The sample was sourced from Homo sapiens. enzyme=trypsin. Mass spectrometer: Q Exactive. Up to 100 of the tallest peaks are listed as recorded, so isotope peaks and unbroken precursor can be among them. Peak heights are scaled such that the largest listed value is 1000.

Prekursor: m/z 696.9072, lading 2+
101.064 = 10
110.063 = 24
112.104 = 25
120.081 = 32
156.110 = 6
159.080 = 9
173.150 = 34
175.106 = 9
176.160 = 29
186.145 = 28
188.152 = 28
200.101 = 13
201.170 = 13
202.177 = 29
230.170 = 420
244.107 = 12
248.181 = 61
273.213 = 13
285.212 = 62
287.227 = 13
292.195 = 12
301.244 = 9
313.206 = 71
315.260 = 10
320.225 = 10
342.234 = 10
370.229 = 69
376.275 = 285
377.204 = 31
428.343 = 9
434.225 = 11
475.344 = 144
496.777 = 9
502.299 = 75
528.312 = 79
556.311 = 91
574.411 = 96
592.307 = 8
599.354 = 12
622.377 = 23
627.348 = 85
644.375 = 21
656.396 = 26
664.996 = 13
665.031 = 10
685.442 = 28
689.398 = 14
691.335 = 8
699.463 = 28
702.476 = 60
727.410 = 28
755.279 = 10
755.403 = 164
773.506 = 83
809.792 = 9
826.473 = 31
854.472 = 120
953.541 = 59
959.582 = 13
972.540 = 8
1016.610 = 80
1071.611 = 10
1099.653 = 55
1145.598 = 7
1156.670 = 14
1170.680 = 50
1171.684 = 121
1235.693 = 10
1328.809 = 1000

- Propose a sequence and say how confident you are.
  1) (tmt)-M(ox)GWAQVVK(tmt) [secure]

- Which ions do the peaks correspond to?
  {"230.170": "intact tag", "376.275": "y1", "755.403": "b5-CH4SO", "475.344": "y2", "854.472": "b6-CH4SO", "574.411": "y3", "556.311": "b3-CH4SO", "627.348": "b4-CH4SO", "773.506": "y5", "1016.610": "y7", "370.229": "b2-CH4SO", "702.476": "y4", "953.541": "b7-CH4SO", "377.204": "b1", "685.442": "y4-NH3", "959.582": "y6", "434.225": "b2", "592.307": "a3", "691.335": "b4"}

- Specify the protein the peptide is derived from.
  Zinc finger CCHC domain-containing protein 3 (ZCCHC3, Q9NUD5), residues 38 to 45.

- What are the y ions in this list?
  y1, y2, y3, y4, y5, y6 and y7.

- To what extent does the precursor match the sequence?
  The calculated m/z is 696.9073, so the error is -0.2 ppm.